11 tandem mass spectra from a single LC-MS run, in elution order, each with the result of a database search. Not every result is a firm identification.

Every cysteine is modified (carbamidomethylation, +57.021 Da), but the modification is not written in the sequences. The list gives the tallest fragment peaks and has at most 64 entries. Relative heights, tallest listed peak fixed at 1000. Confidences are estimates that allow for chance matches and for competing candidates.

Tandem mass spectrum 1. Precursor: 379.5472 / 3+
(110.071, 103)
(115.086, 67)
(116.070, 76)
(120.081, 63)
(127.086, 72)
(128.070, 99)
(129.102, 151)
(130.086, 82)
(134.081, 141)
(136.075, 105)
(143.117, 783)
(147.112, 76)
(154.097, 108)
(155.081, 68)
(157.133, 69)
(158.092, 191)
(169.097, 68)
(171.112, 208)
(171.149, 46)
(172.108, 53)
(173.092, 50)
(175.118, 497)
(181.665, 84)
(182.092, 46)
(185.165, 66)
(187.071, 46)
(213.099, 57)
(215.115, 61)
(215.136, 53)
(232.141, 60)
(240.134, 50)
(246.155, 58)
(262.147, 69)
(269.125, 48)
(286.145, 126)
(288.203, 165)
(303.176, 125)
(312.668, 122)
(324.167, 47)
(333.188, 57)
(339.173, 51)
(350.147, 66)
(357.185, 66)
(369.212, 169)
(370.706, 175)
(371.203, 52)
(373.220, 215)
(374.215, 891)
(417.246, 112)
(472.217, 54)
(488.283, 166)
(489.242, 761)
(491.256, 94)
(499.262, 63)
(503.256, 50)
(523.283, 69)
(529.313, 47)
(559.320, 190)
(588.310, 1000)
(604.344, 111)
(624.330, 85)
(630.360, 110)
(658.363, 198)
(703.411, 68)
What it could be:
1. VATRRYSGAR	about even
Peak labels: 175.118 (y1), 246.155 (y2), 303.176 (y3), 171.112 (b2), 374.215 (b6^2+), 158.092 (y1-NH3), 143.117 (a2), 136.075 (Y immonium)

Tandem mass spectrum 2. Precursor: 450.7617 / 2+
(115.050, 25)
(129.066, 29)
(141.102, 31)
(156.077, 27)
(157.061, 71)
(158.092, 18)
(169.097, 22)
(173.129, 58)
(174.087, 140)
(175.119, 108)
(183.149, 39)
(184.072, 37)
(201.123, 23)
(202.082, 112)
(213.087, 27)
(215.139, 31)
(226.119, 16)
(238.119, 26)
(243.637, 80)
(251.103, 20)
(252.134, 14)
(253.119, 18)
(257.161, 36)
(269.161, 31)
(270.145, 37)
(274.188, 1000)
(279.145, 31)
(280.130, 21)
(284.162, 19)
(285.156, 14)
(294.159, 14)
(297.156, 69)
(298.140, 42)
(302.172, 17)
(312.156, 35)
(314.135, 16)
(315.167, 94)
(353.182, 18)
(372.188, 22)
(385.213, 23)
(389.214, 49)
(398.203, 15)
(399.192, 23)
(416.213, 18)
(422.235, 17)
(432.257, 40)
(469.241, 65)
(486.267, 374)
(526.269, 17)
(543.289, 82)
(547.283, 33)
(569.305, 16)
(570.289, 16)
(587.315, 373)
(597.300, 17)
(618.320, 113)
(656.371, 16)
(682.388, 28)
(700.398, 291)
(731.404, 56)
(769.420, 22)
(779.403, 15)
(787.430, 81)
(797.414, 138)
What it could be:
1. LEVVADVR	less likely
2. SIAGSPGLAK	less likely
More than one peptide fits the precursor and some of the fragments.
Peak labels (top candidate): 175.119 (y1), 274.188 (y2), 389.214 (y3), 787.430 (y7), 158.092 (y1-NH3), 257.161 (y2-NH3), 372.188 (y3-NH3), 769.420 (y7-H2O), 385.213 (y7-H2O^2+), 215.139 (a2)
Apparently also in the isolation window: NSLTPDVR/2 at m/z 451.24, with 202.082 (b2), 315.167 (b3), 416.213 (b4), 486.267 (y4), 587.315 (y5), 700.398 (y6)

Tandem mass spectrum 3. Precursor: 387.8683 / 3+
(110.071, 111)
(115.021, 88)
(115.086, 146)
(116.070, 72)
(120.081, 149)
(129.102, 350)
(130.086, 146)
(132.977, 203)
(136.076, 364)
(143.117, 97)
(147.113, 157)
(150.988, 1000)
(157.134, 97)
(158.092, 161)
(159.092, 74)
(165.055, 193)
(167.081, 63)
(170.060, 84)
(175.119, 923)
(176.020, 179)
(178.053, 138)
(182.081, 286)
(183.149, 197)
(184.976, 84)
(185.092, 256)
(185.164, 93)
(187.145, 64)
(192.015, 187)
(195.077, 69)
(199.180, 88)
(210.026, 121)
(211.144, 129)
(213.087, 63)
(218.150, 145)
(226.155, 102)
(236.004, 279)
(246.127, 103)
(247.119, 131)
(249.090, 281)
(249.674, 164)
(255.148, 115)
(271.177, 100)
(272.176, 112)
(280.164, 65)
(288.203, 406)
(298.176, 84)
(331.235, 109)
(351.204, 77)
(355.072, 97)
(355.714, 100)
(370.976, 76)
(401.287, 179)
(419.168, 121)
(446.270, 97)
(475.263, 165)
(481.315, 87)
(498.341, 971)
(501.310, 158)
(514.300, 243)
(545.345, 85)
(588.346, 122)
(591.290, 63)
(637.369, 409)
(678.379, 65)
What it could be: unassigned

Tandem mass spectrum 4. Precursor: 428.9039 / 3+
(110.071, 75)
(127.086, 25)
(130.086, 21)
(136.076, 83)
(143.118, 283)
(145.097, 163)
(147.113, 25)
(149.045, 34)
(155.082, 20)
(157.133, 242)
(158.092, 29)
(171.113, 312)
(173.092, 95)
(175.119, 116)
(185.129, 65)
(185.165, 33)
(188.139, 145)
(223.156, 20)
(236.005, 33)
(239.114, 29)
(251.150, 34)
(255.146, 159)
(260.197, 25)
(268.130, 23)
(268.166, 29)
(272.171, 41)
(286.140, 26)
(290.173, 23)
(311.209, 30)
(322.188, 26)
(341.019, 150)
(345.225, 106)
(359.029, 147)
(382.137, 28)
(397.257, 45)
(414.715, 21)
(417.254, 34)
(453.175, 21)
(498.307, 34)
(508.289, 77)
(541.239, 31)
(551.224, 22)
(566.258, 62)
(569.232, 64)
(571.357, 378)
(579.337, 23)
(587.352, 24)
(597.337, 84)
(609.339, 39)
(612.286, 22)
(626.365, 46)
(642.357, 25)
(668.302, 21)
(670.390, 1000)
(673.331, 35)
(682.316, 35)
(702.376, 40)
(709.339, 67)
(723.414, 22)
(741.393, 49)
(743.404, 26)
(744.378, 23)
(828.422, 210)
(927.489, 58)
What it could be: none found
Part of the spectrum fits: ALTAVSDQTHIK/3 at m/z 428.57, with 147.113 (y1), 185.129 (b2), 260.197 (y2), 397.257 (y3), 498.307 (y4), 626.365 (y5), 741.393 (y6), 828.422 (y7), 927.489 (y8)

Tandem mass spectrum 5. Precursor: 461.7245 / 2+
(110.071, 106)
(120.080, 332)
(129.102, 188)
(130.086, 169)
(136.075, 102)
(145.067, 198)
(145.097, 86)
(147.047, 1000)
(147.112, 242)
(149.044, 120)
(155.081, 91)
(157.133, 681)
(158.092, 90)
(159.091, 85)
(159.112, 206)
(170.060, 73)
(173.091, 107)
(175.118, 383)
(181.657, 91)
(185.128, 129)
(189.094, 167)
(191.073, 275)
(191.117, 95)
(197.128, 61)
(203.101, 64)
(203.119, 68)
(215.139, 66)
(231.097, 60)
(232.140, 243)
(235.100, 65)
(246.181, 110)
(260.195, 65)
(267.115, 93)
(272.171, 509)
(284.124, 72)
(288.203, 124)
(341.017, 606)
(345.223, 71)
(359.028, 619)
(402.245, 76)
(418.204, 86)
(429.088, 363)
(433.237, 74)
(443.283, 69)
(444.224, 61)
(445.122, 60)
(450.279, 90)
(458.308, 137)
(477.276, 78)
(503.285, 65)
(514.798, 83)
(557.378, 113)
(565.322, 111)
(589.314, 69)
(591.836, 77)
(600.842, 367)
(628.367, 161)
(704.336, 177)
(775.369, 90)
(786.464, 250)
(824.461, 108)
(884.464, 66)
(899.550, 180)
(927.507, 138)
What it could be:
1. FADEWVR	more likely than not
Peak labels: 175.118 (y1), 589.314 (y4), 704.336 (y5), 775.369 (y6), 158.092 (y1-NH3), 191.117 (a2), 120.080 (F immonium), 159.091 (W immonium)

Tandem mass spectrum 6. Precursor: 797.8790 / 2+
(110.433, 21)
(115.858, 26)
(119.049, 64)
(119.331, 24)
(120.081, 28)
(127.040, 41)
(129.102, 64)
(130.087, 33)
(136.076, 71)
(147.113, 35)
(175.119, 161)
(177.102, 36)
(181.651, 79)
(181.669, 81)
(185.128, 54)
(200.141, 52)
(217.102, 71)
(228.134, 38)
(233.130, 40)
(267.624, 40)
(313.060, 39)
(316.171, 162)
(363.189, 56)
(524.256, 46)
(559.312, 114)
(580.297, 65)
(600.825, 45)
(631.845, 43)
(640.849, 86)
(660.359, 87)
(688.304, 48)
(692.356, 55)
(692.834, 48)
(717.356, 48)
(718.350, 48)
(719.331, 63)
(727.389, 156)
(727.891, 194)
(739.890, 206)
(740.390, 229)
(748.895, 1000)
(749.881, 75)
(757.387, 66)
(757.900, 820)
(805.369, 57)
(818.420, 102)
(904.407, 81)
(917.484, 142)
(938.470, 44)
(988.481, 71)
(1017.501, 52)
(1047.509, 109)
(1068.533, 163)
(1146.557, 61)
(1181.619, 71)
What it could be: no peptide assigned

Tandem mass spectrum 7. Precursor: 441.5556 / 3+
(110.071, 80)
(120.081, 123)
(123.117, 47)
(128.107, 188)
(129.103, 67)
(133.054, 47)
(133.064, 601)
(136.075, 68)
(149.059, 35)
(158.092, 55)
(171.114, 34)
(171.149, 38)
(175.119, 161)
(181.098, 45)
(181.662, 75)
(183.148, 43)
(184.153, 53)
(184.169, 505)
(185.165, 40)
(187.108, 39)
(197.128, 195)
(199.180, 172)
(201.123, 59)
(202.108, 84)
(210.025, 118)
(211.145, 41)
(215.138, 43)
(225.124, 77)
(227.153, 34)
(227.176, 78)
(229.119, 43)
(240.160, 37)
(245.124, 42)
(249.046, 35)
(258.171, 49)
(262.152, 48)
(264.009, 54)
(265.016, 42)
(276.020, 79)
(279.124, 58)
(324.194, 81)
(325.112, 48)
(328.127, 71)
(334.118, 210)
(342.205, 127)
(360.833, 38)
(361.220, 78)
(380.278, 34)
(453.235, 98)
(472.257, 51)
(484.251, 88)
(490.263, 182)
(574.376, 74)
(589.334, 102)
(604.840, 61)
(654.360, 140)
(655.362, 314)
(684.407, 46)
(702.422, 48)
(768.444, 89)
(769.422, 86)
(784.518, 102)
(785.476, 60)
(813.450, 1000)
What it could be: no confident match

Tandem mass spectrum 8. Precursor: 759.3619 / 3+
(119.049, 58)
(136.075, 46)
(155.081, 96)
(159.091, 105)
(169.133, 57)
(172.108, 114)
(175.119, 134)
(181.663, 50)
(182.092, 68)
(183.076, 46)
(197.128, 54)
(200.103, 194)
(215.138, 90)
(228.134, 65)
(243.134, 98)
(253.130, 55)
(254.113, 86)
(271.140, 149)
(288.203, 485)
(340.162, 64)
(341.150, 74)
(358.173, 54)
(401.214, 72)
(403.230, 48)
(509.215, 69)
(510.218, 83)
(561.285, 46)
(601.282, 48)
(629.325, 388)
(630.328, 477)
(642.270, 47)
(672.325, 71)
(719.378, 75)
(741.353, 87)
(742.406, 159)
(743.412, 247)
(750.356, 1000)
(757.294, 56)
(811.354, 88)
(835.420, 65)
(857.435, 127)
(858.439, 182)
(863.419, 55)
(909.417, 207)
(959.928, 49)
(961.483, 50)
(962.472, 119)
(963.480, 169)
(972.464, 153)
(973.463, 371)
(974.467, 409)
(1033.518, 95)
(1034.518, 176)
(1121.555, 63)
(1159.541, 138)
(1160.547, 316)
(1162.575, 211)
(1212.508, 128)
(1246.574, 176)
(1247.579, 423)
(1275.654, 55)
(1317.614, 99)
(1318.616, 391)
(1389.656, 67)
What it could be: unassigned
Part of the spectrum fits: QAASWDDLPEDIR/2 at m/z 758.36, with 175.119 (y1), 200.103 (b2), 271.140 (b3), 288.203 (y2), 358.173 (b4), 403.230 (y3), 629.325 (y5), 742.406 (y6), 857.435 (y7), 972.464 (y8)

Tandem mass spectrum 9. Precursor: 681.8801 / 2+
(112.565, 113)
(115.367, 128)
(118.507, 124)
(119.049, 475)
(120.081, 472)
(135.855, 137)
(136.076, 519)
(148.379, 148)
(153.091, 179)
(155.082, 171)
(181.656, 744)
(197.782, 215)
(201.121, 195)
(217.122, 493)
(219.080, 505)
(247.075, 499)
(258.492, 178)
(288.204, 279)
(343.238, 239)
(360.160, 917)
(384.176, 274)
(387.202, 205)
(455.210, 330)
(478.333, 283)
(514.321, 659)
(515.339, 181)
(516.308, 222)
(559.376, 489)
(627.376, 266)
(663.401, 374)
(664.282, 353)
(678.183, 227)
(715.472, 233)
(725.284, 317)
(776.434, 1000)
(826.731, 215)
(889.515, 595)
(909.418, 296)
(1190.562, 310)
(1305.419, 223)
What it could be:
1. DMLILPYLDIR picked at isotope +1	highly likely
Intensity explained: 33%
Peak labels: 288.204 (y2), 516.308 (y4), 776.434 (y6), 889.515 (y7), 247.075 (b2), 360.160 (b3), 219.080 (a2), 136.076 (Y immonium)

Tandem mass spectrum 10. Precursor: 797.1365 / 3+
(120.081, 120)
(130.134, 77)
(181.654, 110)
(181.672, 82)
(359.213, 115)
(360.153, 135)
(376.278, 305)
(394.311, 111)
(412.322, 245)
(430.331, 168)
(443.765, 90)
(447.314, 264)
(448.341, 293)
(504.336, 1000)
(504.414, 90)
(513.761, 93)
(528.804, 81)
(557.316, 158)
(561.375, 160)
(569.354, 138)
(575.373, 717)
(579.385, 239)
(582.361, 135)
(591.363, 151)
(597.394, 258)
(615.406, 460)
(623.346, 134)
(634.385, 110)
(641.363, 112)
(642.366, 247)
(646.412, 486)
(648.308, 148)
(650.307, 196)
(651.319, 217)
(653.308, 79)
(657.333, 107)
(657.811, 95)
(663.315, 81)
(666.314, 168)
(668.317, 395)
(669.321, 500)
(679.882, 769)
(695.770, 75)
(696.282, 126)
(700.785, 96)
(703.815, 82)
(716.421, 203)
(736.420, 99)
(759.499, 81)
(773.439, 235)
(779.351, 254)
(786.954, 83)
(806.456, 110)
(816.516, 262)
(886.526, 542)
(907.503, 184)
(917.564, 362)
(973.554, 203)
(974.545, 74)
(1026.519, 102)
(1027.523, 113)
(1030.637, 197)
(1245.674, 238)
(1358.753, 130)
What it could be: no peptide assigned

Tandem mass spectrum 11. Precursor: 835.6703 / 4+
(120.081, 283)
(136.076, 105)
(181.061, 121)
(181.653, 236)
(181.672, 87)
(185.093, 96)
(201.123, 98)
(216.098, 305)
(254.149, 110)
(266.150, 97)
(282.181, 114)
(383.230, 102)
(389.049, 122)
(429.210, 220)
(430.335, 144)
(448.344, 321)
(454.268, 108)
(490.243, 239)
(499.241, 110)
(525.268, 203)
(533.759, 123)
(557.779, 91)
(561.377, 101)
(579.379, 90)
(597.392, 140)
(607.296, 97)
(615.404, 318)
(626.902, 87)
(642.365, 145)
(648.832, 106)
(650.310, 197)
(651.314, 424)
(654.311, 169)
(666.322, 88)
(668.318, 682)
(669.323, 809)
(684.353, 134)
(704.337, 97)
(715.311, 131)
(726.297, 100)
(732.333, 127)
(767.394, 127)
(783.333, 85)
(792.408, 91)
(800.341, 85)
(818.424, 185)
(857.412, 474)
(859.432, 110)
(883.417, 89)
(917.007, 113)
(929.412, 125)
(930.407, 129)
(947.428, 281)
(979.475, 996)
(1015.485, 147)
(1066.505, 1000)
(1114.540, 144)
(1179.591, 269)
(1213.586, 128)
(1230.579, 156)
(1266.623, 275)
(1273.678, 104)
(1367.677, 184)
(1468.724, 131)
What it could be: not identified

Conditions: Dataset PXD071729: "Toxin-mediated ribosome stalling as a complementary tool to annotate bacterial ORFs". The analysed material came from Mycobacterium tuberculosis H37Rv. Proteolysis: trypsin. Data acquired on Orbitrap Eclipse.